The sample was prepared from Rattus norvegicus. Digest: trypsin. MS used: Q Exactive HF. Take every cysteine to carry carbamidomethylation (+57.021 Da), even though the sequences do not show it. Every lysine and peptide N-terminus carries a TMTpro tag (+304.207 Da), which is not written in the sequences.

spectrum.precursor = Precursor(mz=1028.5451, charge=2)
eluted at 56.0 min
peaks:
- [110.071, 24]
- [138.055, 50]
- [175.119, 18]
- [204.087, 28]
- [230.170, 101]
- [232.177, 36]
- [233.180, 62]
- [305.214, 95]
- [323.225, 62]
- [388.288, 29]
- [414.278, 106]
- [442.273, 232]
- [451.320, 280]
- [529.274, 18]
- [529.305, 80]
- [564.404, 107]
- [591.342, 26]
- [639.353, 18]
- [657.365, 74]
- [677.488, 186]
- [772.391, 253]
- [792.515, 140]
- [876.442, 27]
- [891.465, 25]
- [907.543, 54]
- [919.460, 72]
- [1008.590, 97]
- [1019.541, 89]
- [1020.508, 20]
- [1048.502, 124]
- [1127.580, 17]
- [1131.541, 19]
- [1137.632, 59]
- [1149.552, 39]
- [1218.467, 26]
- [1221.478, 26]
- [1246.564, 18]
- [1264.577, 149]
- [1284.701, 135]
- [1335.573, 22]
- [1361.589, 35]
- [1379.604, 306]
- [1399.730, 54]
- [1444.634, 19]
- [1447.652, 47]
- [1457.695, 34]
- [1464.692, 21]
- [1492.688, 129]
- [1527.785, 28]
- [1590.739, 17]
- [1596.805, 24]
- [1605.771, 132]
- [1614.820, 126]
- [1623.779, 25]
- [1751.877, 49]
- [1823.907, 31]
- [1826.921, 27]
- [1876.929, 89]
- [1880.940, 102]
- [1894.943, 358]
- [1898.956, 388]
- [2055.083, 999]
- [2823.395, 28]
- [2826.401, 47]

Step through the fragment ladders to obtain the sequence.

The neutral mass calculated from the precursor m/z 1028.5451 and charge 2+ is 2055.076 Da.

Reading from the C-terminal end, the y series starts at water plus a proton (19.018):
y1 451.320: +432.302 = K(+304.21)
y2 564.404: +113.084 = L/I
y3 677.488: +113.084 = L/I
y4 792.515: +115.027 = D
y5 907.543: +115.028 = D
y6 1008.590: +101.047 = T
y7 1137.632: +129.042 = E
y8 1284.701: +147.069 = F
y9 1399.730: +115.029 = D
y10 1527.785: +128.055 = Q
y11 1614.820: +87.035 = S
How far from the last y ion to MH+? 441.26 = H with the terminal +304.21

The b series is read from the N-terminus and starts from a proton (1.007):
b1 442.273: +441.266 = H with the terminal +304.21
b2 529.305: +87.032 = S
b3 657.365: +128.060 = Q
b4 772.391: +115.026 = D
b5 919.460: +147.069 = F
b6 1048.502: +129.042 = E
b7 1149.552: +101.050 = T
b8 1264.577: +115.025 = D
b9 1379.604: +115.027 = D
b10 1492.688: +113.084 = L/I
b11 1605.771: +113.083 = L/I
MH+ minus water minus the last b ion: 432.30 = K(+304.21)

Peptide: HSQDFETDDLLK | calculated mass: 2055.077 Da. The mass differences alone cannot distinguish L from I.

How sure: 99%
Assignments: 451.320 [y1], 564.404 [y2], 677.488 [y3], 792.515 [y4], 907.543 [y5], 1008.590 [y6], 1137.632 [y7], 1284.701 [y8], 1399.730 [y9], 1527.785 [y10], 1614.820 [y11], 442.273 [b1], 529.305 [b2], 657.365 [b3], 772.391 [b4], 919.460 [b5], 1048.502 [b6], 1149.552 [b7], 1264.577 [b8], 1379.604 [b9], 1492.688 [b10], 1605.771 [b11], 1596.805 [y11-18], 639.353 [b3-18], 1131.541 [b7-18], 1246.564 [b8-18], 1361.589 [b9-18], 414.278 [a1], 891.465 [a5], 1020.508 [a6], 1464.692 [a10], 1019.541 [prec-18^2], 110.071 [imm(H)], 305.214 [tag ion]